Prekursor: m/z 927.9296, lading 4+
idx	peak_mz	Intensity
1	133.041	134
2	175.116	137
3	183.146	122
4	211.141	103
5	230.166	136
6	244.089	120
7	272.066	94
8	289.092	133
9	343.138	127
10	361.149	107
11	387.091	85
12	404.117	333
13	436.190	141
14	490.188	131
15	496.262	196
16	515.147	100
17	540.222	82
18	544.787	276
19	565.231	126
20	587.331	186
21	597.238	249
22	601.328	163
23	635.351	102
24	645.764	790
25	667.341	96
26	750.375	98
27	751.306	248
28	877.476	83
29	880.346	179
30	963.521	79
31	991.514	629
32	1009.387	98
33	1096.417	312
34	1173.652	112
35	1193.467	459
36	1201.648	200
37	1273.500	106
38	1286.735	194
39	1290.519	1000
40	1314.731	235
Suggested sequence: IQDGPRPINPLIC[+57.0215]SLEC[+57.0215]QDLVPPSEEWETC[+57.0215]R
Estimated confidence: near certain
Modified residues: carbamidomethylation on C13, carbamidomethylation on C17 and carbamidomethylation on C30
Chemical formula: C158H250N44O53S3
Calculated monoisotopic mass: 3707.7382 Da
Precursor error: -13.2 ppm
Cleavages seen: 15 of 30
From protein: Proenkephalin-B (Pdyn, O35417)
Species: Mus musculus
Neutral mass: 3707.689 Da
Order taken from the database: I1-R6, P7-I8, C13-V21, T29-C30
Ions assigned: y1 = 175.116; y3 = 436.190; y4 = 565.231; y5 = 751.306; y6 = 880.346; y7 = 1009.387; y8 = 1096.417; y9 = 1193.467; y9 2+ = 597.238; y10 = 1290.519; y10 2+ = 645.764; b6 = 667.341; b8 = 877.476; b9 = 991.514; b9 2+ = 496.262; b10 2+ = 544.787; b11 = 1201.648; b11 2+ = 601.328; b12 = 1314.731; y10-NH3 = 1273.500; a9 = 963.521; a11 = 1173.652; a12 = 1286.735; int PI-CO = 183.146; int PI = 211.141; int QD = 244.089; int C[+57.0215]Q = 289.092; int IC[+57.0215]S-H2O = 343.138; int IC[+57.0215]S = 361.149; int C[+57.0215]QD = 404.117; int C[+57.0215]SLE = 490.188; int PPSEE = 540.222; immonium C(cam) = 133.041

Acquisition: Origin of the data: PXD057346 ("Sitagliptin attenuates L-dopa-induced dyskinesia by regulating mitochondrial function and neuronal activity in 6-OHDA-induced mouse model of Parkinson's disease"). Origin (species): Mus musculus. Sample details: run type: fraction series; material: striatum; mixed conditions: vehicle + L-dopa and sitagliptin + L-dopa; fraction: fraction 09. Digestion of the proteins employed trypsin. Acquisition details: instrument Orbitrap Exploris 240, fragmentation HCD.